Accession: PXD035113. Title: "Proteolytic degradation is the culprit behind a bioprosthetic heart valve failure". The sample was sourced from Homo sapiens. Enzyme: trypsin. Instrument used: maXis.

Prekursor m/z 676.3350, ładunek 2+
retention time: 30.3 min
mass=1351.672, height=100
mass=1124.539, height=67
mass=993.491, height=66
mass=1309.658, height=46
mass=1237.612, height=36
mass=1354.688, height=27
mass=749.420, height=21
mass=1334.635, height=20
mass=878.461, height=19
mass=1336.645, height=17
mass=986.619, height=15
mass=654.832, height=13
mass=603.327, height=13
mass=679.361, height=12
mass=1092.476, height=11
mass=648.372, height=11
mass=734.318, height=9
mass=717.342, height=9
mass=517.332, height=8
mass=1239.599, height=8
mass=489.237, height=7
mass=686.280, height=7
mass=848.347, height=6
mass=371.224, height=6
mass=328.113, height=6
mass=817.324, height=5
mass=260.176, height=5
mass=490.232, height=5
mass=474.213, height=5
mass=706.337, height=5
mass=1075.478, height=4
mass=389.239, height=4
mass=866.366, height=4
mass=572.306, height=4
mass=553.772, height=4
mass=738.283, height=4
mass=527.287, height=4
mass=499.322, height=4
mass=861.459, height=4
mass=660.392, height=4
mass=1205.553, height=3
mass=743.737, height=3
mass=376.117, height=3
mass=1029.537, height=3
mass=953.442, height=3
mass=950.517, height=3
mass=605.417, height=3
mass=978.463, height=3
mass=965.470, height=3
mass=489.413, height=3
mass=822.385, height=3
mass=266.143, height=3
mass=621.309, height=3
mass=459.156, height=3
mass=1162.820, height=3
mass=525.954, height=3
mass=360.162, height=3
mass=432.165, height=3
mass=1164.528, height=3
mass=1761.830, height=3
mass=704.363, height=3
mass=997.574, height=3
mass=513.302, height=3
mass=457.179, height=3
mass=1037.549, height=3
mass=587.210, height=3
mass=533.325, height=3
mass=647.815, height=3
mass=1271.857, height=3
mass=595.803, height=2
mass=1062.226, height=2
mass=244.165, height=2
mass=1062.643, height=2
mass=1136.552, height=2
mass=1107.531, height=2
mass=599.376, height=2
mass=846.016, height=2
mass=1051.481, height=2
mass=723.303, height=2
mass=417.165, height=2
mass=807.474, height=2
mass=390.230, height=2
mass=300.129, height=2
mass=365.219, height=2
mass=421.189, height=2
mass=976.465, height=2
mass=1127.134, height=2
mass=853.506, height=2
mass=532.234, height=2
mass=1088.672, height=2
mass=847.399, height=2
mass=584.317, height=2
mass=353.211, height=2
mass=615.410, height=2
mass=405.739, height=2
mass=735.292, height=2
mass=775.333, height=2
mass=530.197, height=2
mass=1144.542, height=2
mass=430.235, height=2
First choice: [Carbamyl]-ALMDETMKELK, probability 80%
Neutral mass: 1350.655 Da
Peaks accounted for:
389.239,y3
517.332,y4
648.372,y5
749.420,y6
878.461,y7
993.491,y8
1124.539,y9
1237.612,y10
1092.476,b9
1205.553,b10
371.224,y3-H2O
499.322,y4-H2O
976.465,y8-NH3
686.280,b6-H2O
817.324,b7-H2O
376.117,int. MDE
490.232,int. ETMK